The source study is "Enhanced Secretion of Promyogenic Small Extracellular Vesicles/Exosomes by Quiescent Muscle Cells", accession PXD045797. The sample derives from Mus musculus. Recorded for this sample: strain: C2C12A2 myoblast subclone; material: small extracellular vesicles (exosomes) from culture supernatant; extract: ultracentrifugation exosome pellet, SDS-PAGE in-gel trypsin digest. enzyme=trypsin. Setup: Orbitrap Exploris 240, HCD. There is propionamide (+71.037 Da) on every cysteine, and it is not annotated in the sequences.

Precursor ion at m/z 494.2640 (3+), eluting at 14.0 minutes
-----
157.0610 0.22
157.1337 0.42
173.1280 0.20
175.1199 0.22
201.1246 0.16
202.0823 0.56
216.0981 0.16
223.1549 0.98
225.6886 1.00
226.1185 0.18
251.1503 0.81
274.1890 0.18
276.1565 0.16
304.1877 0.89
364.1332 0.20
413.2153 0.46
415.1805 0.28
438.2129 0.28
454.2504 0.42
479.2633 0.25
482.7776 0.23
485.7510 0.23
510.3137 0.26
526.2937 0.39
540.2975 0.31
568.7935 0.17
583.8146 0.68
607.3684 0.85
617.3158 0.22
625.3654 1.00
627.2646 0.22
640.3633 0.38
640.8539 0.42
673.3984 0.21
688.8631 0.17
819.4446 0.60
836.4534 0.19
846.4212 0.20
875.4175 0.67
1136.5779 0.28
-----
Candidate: SNLSDKYQELRK [0.99]
Mods: none; Chemical formula: C63H105N19O22; Mass error: +1.4 ppm; Matched intensity: 21%; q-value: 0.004; From protein: Vacuolar protein sorting-associated protein 37C (Vps37c, Q8R105); Protein positions: 65-76; Species: Mus musculus; Measured neutral mass: 1479.770 Da
Peak annotations:
- y5, 673.3984
- y6, 836.4534
- y7^2, 482.7776
- y8^2, 540.2975
- y9^2, 583.8146
- y10^2, 640.3633
- b2, 202.0823
- y6-NH3, 819.4446
- y11-NH3^2, 688.8631